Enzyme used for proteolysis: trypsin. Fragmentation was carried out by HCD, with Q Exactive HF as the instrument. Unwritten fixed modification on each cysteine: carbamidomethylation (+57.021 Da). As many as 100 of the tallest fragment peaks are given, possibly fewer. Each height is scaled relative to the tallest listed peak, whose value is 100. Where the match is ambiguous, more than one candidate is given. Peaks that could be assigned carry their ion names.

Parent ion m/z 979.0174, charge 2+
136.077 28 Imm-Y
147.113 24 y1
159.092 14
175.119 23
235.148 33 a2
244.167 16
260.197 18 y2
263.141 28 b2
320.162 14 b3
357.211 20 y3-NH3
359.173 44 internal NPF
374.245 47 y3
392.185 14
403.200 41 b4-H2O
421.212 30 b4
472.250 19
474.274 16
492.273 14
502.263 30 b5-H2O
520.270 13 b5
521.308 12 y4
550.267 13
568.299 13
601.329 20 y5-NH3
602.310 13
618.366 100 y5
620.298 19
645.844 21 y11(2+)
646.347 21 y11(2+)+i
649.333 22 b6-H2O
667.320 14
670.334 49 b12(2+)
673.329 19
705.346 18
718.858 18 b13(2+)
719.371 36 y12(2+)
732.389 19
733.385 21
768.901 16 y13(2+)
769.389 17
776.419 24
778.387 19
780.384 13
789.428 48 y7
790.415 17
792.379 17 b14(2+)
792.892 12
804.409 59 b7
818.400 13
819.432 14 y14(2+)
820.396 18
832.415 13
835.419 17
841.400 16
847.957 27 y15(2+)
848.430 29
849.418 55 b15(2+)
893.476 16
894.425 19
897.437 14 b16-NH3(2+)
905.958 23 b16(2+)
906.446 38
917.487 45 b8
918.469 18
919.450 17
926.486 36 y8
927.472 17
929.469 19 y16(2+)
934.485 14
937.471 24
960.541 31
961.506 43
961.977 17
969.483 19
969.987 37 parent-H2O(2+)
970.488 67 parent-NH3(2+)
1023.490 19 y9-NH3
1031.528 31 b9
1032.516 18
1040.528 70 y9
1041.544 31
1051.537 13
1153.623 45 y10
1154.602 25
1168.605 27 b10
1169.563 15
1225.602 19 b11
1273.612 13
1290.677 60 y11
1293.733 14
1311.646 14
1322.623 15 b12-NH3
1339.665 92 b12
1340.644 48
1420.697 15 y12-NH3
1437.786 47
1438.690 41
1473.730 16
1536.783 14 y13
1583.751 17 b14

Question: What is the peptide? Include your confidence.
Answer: VYGTVFHINHGNPFNLK
Estimated confidence: 99%